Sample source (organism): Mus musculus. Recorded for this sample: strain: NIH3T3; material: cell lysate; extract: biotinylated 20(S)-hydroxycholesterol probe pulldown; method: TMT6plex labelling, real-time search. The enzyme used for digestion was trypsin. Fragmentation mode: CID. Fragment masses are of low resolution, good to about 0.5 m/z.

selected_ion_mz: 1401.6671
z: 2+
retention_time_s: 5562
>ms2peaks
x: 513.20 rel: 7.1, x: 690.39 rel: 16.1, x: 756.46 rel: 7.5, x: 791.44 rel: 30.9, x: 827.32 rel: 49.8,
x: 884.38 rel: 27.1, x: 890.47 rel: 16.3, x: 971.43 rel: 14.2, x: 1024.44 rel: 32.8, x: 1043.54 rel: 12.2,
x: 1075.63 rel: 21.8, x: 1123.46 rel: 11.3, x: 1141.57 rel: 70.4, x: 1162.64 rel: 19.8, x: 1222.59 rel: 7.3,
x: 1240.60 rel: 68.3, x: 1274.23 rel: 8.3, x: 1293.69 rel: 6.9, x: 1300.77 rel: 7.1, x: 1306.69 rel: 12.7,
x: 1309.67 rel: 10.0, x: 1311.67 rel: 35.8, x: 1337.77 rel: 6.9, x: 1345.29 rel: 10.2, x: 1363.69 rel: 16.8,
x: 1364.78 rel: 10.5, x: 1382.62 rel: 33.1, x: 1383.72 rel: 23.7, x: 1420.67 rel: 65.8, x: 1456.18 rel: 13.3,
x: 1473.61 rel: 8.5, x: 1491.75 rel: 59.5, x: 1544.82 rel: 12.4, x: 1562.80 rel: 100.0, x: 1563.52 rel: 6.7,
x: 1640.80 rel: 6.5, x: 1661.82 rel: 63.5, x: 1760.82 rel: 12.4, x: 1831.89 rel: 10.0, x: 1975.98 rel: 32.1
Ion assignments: 690.39 y7, 791.44 y8 +T, 890.47 y9 +V, 1075.63 y11 +GQ, 1162.64 y12 +S, 1306.69 y14 +GS, 1363.69 y15 +G, 1420.67 y16 +G, 1491.75 y17 +A, 1562.80 y18 +A, 1661.82 y19 +V, 1760.82 y20 +V, 1831.89 y21 +A, 1975.98 y23 +GS, 1274.23 y29++, 1309.67 y30++ +A, 1345.29 y31++ +A, 513.20 b5, 756.46 b8 +ADG, 827.32 b9 +A, 884.38 b10 +G, 971.43 b11 +S, 1141.57 b13 +AV, 1240.60 b14 +V, 1311.67 b15 +A, 1382.62 b16 +A, 1640.80 b20, 1544.82 y18-H2O, 1043.54 y25-H2O++, 1300.77 y30-H2O++, 1024.44 b12-H2O, 1123.46 b13-H2O, 1222.59 b14-H2O, 1293.69 b15-H2O, 1364.78 y15 isotope, 1383.72 b16 isotope
Proposed sequence: (ac)-AAAQEADGAGSAVVAAGGGSSGQVTSNGSIGR (99%)
Formula: C111H184N38O47 | Intensity explained: 96% | Backbone bonds with an ion: 20 of 31 | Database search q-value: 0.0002 | From protein: Putative lipid scramblase CLPTM1 (Clptm1, Q8VBZ3) | Location: 2-33 | Residues whose order the peaks leave open: Q4-E5, A6-G8, G19-S20, G22-Q23, S26-R32